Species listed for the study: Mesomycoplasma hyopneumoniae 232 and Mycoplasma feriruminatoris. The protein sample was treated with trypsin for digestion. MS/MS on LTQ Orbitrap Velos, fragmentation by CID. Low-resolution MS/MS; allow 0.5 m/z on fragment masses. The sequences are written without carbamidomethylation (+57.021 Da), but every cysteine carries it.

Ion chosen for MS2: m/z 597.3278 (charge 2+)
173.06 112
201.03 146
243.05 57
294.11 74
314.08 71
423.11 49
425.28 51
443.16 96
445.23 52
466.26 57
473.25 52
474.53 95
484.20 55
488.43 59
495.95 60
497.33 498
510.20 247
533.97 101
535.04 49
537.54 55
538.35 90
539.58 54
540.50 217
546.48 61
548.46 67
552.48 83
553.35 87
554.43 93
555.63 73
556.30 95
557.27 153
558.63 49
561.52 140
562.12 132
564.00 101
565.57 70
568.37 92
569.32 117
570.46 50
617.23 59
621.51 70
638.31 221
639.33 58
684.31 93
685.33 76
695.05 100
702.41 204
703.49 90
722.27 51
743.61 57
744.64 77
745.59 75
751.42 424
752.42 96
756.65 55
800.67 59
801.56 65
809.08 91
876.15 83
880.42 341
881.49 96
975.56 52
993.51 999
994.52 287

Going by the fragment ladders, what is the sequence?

For precursor m/z 597.3278 and charge 2+: neutral mass 1192.641 Da.

y ions, from the C-terminus, starting at water plus a proton (19.018):
y2 294.11: +275.09 = a gap, perhaps C(+57.02) + D, or F + K/Q, or K/Q + M(+15.99)
y3 423.11: +129.00 = E
y4 510.20: +87.09 = S
y5 638.31: +128.11 = K/Q
y6 751.42: +113.11 = L/I
y7 880.42: +129.00 = E
y8 993.51: +113.09 = L/I
The gap from the last y ion to the whole peptide (MH+) is 200.14, which corresponds to a gap, perhaps A + E, or L/I + S, or T + V

Starting from a proton (1.007), the b series reads from the N-terminus:
b2 201.03: +200.02 = a gap, perhaps A + E, or L/I + S, or T + V
b3 314.08: +113.05 = L/I
b4 443.16: +129.08 = E
b5 556.30: +113.14 = L/I
b6 684.31: +128.01 = K/Q

Putting the steps together: [200.02 Da]LEL(K/Q)SE[275.09 Da]. This is not a full sequence. Each L may be isoleucine.

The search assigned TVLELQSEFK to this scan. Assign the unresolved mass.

TV accounts for the 200.02 gap (calc. 200.116).
FK accounts for the 275.09 gap (calc. 275.163).
The peptide's calculated mass is 1192.634 Da.

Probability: 0.90
Explained peaks: a2 173.06, b2 201.03, y2 294.11, b3 314.08, y3 423.11, b4-H2O 425.28, b4 443.16, y8²⁺ 497.33, y4 510.20, b5 556.30, y5 638.31, y5+i 639.33, b6 684.31, y6 751.42, y6+i 752.42, y7 880.42, y7+i 881.49, y8-H2O 975.56, y8 993.51, y8+i 994.52